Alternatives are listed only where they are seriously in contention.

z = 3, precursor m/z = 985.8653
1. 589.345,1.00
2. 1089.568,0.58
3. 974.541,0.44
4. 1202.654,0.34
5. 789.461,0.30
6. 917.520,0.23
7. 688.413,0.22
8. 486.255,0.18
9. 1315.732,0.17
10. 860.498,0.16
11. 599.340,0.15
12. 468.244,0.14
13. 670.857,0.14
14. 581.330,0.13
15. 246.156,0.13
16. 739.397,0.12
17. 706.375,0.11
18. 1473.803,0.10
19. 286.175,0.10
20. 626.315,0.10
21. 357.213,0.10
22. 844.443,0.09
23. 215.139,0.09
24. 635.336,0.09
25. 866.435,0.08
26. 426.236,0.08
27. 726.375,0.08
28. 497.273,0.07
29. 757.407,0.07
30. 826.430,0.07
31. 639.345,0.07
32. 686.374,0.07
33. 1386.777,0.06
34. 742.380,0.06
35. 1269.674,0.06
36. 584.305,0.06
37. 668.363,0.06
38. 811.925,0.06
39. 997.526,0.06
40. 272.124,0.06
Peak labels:
215.14 → b2
246.16 → y2
272.12 → int. AAE
286.18 → b3
357.21 → b4
426.24 → int. PTQV
468.24 → b5-H2O
486.26 → b5
497.27 → int. PTQVA
581.33 → b6-H2O
589.35 → y5
599.34 → b6
668.36 → b7-H2O
686.37 → b7
688.41 → y6
739.40 → b8-H2O
757.41 → b8
789.46 → y7
826.43 → b9-H2O
844.44 → b9
860.50 → y8
917.52 → y9
974.54 → y10
1089.57 → y11
1202.65 → y12
1269.67 → b13
1315.73 → y13
1386.78 → y14
1473.80 → y15
Rank 1: TIAAEISASPTQVAAASALLDGGATVPFVAR
Probability correct: 0.99
Molecular formula: C130H215N35O43
Mass error: +0.9 ppm
Backbone bonds with an ion: 21 of 30
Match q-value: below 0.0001
Taxon: Paracoccus denitrificans
Measured neutral mass: 2954.574 Da

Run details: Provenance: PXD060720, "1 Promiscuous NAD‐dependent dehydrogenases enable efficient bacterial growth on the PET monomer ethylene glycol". The sample material stems from Paracoccus denitrificans SD1. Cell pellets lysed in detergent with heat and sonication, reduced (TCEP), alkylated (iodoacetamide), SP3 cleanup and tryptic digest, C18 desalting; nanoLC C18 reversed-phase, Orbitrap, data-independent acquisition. Recorded for this sample: material: cells. Proteins were digested with trypsin. Instrument: Orbitrap Exploris 480, HCD.